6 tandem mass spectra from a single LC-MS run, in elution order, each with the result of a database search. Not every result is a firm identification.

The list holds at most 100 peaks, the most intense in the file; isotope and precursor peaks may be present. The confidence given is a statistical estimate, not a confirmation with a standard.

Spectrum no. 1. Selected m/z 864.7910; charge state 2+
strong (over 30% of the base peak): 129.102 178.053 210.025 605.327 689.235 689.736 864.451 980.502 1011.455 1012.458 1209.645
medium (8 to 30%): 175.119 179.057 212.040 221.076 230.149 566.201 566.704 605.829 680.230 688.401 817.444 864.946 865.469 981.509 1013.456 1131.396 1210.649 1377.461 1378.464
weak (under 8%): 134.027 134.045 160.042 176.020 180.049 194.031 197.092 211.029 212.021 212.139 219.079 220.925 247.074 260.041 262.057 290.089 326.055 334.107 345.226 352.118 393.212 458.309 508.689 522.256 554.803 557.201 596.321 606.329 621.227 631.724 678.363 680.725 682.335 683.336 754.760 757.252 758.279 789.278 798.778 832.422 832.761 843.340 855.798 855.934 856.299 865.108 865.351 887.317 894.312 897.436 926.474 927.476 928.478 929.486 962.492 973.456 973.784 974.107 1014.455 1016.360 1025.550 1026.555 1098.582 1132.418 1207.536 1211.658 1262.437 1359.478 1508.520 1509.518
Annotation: 689.235 b12 2+ | 689.736 b12 2+ isotope | 1377.461 b12 | 566.201 b10 2+ | 221.076 y2 | 1378.464 b12 isotope | 680.230 b12-H2O 2+ | 1131.396 b10 | 566.704 b10 2+ isotope | 758.279 b7 | 887.317 b8 | 1262.437 b11 | 1016.360 b9 | 680.725 b12-H2O 2+ isotope | 352.118 y3 | 508.689 b9 2+ | 621.227 b6 | 334.107 y3-H2O | 1508.520 b13 | 557.201 b10-H2O 2+ | 134.045 y1 | 631.724 b11 2+ | 1509.518 b13 isotope | 754.760 b13 2+ | 197.092 b2
Sequence: VN[Ammonia-loss]GDDHHEEDMDMSD
Certainty: 0.70

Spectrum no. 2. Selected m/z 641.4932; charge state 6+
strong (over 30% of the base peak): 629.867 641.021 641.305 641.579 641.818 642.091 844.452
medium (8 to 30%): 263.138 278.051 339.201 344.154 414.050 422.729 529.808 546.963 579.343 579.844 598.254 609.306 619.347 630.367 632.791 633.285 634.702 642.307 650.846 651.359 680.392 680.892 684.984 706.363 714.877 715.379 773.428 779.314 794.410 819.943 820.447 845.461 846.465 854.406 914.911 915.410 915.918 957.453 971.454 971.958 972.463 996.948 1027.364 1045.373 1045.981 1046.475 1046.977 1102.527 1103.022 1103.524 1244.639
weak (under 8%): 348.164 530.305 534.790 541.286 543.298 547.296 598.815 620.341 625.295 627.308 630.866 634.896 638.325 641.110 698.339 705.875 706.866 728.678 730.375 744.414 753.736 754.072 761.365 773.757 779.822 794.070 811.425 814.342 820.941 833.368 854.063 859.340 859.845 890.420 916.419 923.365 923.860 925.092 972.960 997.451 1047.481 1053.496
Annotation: 844.452 y8 | 1045.981 b18 2+ | 1046.475 b18 2+ isotope | 845.461 y8 isotope | 1046.977 b18 2+ 2nd isotope | 263.138 b2 | 650.846 y12 2+ | 706.363 y13-NH3 2+ | 422.729 y8 2+ | 1103.022 b19 2+ isotope | 820.447 y15 2+ isotope | 819.943 y15 2+ | 619.347 y6 | 546.963 y15 3+ | 1102.527 b19 2+ | 344.154 QSQ internal | 714.877 y13 2+ | 846.465 y8 2nd isotope | 1103.524 b19 2+ 2nd isotope | 339.201 PLQ internal | 715.379 y13 2+ isotope | 547.296 y15 3+ isotope | 1047.481 b18 2+ 3rd isotope | 598.815 y11-NH3 2+ | 705.875 y13-H2O 2+ | 820.941 y15 2+ 2nd isotope | 627.308 PQSGKE internal | 811.425 y15-NH3 2+ | 730.375 y7-NH3 | 543.298 y10 2+ | 638.325 precursor-NH3 6+ | 534.790 y10-NH3 2+ | 706.866 y13-NH3 2+ isotope
Sequence: VYYSYSQISHKHNVPDDGLPLQSQQLPQSGKEAK as its M+2 isotope
Certainty: 0.90

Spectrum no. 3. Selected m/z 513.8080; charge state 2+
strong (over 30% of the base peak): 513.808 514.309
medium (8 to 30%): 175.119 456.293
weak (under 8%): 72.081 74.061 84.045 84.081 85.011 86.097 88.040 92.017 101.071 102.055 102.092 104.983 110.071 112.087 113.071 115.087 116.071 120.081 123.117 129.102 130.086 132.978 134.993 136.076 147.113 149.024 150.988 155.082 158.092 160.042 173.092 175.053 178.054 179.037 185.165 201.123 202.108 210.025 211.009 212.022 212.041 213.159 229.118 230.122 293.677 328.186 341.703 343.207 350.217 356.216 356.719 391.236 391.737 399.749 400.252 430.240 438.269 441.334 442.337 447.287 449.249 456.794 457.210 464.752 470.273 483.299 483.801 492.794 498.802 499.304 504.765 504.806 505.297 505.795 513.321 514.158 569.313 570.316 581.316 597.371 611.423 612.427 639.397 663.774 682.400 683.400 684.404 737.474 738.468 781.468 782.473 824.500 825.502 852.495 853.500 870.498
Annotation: 513.808 precursor 2+ | 514.309 precursor 2+ isotope | 456.293 y8 2+ | 175.119 y1 | 201.123 a2 | 86.097 immonium L/I | 229.118 b2 | 682.400 y6-NH3 | 456.794 y8 2+ isotope | 72.081 immonium V | 781.468 b7 | 852.495 b8 | 505.297 precursor-NH3 2+ | 328.186 b3 | 569.313 y5-NH3 | 430.240 y4 | 824.500 a8 | 505.795 precursor-NH3 2+ isotope | 112.087 immonium R-NH3 | 683.400 y6-NH3 isotope | 391.236 b7 2+ | 185.165 LV-CO internal | 343.207 y3 | 399.749 y7 2+ | 213.159 LV internal | 853.500 b8 isotope | 158.092 y1-NH3 | 782.473 b7 isotope | 504.806 precursor-H2O 2+ | 570.316 y5-NH3 isotope | 597.371 b5 | 293.677 y5 2+ | 350.217 y6 2+ | 341.703 y6-NH3 2+ | 400.252 y7 2+ isotope | 88.040 a1 | 684.404 y6-NH3 2nd isotope | 391.737 b7 2+ isotope | 230.122 b2 isotope | 825.502 a8 isotope | 447.287 y8-H2O 2+
Sequence: DLVLRSPAR
Certainty: 0.99

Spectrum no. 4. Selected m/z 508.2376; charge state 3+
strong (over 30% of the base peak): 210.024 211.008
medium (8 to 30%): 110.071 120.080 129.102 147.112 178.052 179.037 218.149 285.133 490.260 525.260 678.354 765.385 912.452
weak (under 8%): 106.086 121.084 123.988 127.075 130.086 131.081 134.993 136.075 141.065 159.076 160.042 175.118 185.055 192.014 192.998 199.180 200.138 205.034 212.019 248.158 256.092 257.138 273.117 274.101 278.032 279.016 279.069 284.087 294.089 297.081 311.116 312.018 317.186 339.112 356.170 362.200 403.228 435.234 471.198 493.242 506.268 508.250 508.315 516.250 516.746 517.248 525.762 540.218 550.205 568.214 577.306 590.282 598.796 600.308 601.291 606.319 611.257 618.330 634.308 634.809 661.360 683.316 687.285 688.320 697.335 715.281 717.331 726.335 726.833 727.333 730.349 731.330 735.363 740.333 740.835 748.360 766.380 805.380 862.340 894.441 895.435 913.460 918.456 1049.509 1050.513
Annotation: 120.080 immonium F | 110.071 immonium H | 129.102 y1-H2O | 912.452 y8 | 765.385 y7 | 490.260 y5 | 525.260 y9 2+ | 147.112 y1 | 218.149 y2 | 726.833 y13 2+ isotope | 130.086 y1-NH3 | 726.335 y13 2+ | 131.081 a2 | 913.460 y8 isotope | 403.228 y4 | 516.746 y9-NH3 2+ | 1049.509 y9 | 601.291 y6-NH3 | 256.092 b3 | 159.076 b2 | 895.435 y8-NH3 | 141.065 b2-H2O | 525.762 y9 2+ isotope | 894.441 y8-H2O | 356.170 AFH internal | 1050.513 y9 isotope | 590.282 y10-NH3 2+ | 516.250 y9-H2O 2+ | 634.308 y11 2+ | 273.117 QSG internal | 717.331 y13-H2O 2+ | 748.360 y7-NH3 | 634.809 y11 2+ isotope | 598.796 y10 2+ | 727.333 y13 2+ 2nd isotope | 611.257 b6 | 600.308 y6-H2O | 200.138 y2-H2O | 121.084 immonium F isotope | 517.248 y9-NH3 2+ isotope
Sequence: ASD[Dehydrated]AFHFFQSGQAK
Certainty: 0.85

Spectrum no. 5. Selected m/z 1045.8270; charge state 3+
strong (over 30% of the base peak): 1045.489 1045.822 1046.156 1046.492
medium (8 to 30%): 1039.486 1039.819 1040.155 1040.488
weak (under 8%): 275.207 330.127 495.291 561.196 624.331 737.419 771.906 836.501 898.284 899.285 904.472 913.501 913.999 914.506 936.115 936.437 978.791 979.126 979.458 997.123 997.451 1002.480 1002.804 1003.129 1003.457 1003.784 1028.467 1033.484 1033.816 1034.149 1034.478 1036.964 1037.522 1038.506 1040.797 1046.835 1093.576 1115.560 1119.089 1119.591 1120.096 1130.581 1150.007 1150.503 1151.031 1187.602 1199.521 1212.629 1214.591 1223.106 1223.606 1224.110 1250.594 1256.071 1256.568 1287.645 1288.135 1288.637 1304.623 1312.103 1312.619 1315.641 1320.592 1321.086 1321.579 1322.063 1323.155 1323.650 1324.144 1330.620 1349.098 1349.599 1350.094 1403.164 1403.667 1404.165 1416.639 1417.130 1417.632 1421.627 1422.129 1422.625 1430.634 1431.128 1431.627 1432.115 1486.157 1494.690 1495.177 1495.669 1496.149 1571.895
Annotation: 1045.822 precursor 3+ isotope | 1046.156 precursor 3+ 2nd isotope | 1045.489 precursor 3+ | 1046.492 precursor 3+ 3rd isotope | 1039.819 precursor-NH3 3+ | 1040.155 precursor-NH3 3+ isotope | 1039.486 precursor-H2O 3+ | 1040.488 precursor-NH3 3+ 2nd isotope | 1431.128 b26 2+ isotope | 1321.086 b24 2+ isotope | 1431.627 b26 2+ 2nd isotope | 1430.634 b26 2+ | 495.291 y4 | 1320.592 b24 2+ | 275.207 y2 | 1321.579 b24 2+ 2nd isotope | 1494.690 b27 2+ | 1349.599 b25 2+ isotope | 1323.650 y24 2+ isotope | 1349.098 b25 2+ | 1403.667 y25 2+ isotope | 1417.632 y12-NH3 isotope | 1256.568 b23 2+ isotope | 1416.639 y12-NH3 | 1350.094 b25 2+ 2nd isotope | 1422.129 b26-H2O 2+ isotope | 1404.165 y25 2+ 2nd isotope | 1002.480 y27 3+ | 1422.625 b26-H2O 2+ 2nd isotope | 624.331 y5 | 1403.164 y25 2+ | 979.126 y26 3+ isotope | 1323.155 y24 2+ | 979.458 y26 3+ 2nd isotope | 1486.157 b27-NH3 2+ | 978.791 y26 3+ | 330.127 b3 | 1256.071 b23 2+ | 1324.144 y24 2+ 2nd isotope | 1421.627 b26-H2O 2+
Sequence: EAEC[Carbamidomethyl]VEADSGRLAAELNHVQEAMEGYKK as its M+1 isotope
Certainty: 0.75

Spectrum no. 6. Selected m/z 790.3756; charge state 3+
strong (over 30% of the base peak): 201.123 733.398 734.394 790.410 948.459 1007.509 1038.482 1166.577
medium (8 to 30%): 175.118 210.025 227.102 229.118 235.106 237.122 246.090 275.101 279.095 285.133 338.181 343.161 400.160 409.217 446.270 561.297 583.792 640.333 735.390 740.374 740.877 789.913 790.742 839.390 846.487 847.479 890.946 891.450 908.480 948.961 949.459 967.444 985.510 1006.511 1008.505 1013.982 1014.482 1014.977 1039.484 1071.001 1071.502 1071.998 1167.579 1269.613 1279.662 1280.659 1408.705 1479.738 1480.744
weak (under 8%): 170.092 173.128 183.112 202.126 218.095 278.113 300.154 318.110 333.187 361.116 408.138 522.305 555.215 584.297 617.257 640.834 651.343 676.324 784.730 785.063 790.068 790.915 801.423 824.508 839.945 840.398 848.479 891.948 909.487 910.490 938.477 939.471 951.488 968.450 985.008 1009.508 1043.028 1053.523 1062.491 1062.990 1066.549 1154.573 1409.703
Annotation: 201.123 a2 | 1038.482 y9 | 948.459 y17 2+ | 1166.577 y10 | 229.118 b2 | 948.961 y17 2+ isotope | 343.161 b3 | 1071.502 y19 2+ isotope | 740.374 y13 2+ | 1039.484 y9 isotope | 1071.001 y19 2+ | 1014.482 y18 2+ isotope | 967.444 y8 | 890.946 y16 2+ | 1013.982 y18 2+ | 839.390 y7 | 1167.579 y10 isotope | 891.450 y16 2+ isotope | 1479.738 y13 | 175.118 y1 | 446.270 y4 | 740.877 y13 2+ isotope | 949.459 y17 2+ 2nd isotope | 1279.662 y11 | 640.333 y11 2+ | 583.792 y10 2+ | 561.297 y5 | 1071.998 y19 2+ 2nd isotope | 1480.744 y13 isotope | 1408.705 y12 | 279.095 YD internal | 1014.977 y18 2+ 2nd isotope | 1280.659 y11 isotope | 246.090 NM internal | 300.154 VAE internal | 1062.990 y19-NH3 2+ isotope | 676.324 y6 | 218.095 NM-CO internal | 1062.491 y19-NH3 2+ | 202.126 a2 isotope | 318.110 DCV internal | 968.450 y8 isotope | 640.834 y11 2+ isotope | 584.297 y10 2+ isotope | 891.948 y16 2+ 2nd isotope | 840.398 y7 isotope | 361.116 NMD internal | 1409.703 y12 isotope | 333.187 y3
Sequence: DLNMDCVVAEIKAQYDDIASR
Certainty: 0.99

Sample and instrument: Species listed for the study: Homo sapiens and Mus musculus. The protease here was trypsin. Analysis was carried out on Q Exactive.